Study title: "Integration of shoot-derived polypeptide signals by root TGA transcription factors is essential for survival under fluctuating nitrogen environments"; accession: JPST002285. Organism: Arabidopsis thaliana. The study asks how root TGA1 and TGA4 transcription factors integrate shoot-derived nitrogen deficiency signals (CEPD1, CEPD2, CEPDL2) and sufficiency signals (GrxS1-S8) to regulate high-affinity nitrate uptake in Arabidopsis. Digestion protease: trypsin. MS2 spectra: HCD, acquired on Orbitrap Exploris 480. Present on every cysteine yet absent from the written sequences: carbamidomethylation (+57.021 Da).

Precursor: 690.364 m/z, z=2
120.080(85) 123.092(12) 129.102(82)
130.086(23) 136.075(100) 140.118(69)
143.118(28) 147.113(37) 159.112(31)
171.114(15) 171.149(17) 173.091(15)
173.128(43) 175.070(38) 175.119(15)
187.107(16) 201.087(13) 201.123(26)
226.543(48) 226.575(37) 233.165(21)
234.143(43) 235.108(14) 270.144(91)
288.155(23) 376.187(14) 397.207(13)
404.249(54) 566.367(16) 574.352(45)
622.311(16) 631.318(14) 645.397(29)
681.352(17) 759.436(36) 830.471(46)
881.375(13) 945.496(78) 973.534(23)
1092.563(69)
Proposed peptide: SSIFDANAGIGLSK
Probability: 99%
Runners-up: n/a
Mods: none; Formula: C60H98N16O21; Calculated mass: 1378.7092 Da; Matched intensity: 65%; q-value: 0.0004
Explained peaks: b3-H2O (270.144), immonium F (120.080), y1-H2O (129.102), y10 (945.496), y11 (1092.563), y4 (404.249), y9 (830.471), y6 (574.352), y2 (234.143), int SI-CO (173.128), b2 (175.070), y1 (147.113), y8 (759.436), y7 (645.397), int GI-CO (143.118), int SI (201.123), y1-NH3 (130.086), b3 (288.155), precursor-H2O^2 (681.352), int GI (171.114), int IFD (376.187)